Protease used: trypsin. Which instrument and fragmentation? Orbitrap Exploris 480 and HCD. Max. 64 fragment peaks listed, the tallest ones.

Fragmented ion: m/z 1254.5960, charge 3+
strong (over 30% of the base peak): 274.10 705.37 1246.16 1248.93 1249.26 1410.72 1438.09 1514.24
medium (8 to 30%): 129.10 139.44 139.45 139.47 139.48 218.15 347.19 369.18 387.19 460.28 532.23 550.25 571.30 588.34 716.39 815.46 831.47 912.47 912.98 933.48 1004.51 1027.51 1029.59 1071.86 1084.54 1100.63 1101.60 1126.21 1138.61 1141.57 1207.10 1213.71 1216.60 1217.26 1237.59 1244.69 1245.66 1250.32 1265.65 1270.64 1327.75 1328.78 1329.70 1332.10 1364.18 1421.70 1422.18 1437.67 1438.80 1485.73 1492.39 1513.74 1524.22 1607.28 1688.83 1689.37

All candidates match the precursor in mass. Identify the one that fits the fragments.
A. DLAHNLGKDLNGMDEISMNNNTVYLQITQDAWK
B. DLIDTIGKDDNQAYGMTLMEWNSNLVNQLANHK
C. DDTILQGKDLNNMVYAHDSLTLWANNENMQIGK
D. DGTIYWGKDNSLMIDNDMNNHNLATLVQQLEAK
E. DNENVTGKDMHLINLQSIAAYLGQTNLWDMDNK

D (DGTIYWGKDNSLMIDNDMNNHNLATLVQQLEAK).

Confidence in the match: fairly high, 90%
Marked peaks: {"y1-H2O": 129.10, "y2": 218.15, "b3": 274.10, "y3": 347.19, "b4-H2O": 369.18, "b4": 387.19, "y4": 460.28, "b5-H2O": 532.23, "b5": 550.25, "y5": 588.34, "y6": 716.39, "y7": 815.46, "y16(2+)": 912.47, "y16(2+)+i": 912.98, "y9": 1029.59, "y19(2+)": 1084.54, "y10": 1100.63, "y11": 1213.71, "precursor-NH3(3+)": 1248.93, "precursor-NH3(3+)+i": 1249.26, "y12": 1327.75, "y27(2+)": 1513.74, "y27(2+)+i": 1514.24}